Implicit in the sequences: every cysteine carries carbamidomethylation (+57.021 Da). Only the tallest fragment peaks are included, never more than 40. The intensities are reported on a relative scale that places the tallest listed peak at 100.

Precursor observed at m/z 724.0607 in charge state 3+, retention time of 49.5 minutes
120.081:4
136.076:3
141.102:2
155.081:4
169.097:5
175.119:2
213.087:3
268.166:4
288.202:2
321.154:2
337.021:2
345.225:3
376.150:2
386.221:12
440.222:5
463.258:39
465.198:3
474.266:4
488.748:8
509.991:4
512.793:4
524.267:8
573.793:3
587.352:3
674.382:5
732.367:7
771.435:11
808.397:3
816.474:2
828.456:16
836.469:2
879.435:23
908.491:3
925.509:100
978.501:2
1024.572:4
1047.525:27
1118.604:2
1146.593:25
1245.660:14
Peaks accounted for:
y1: 175.119
y3: 345.225
y4: 474.266
y5: 587.352
y6: 674.382
y7: 771.435
y7^2: 386.221
y8: 828.456
y9: 925.509
y9^2: 463.258
y10: 1024.572
y10^2: 512.793
b2: 169.097
b8: 732.367
b9: 879.435
b11: 1047.525
b12: 1146.593
b13: 1245.660
y9-NH3: 908.491
a2: 141.102
a12: 1118.604
internal-GP: 155.081
internal-PAV: 268.166
immonium F: 120.081
Assignment: APPSGPPQFPAVVPGPSLEVAR
How sure: 99%
Mods: none
Error: +0.9 ppm
Share of listed intensity explained: 86%
Bonds covered: 13 of 21
Protein: NF-kappa-B inhibitor delta (NFKBID, Q8NI38)
Location: 10-31
Protein's organism: Homo sapiens
Measured neutral mass: 2169.160 Da
Order taken from the database: A1-P2, P3-Q8, P10-A11, V20-A21

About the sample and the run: Biological source: Homo sapiens. MS/MS fragmentation: HCD.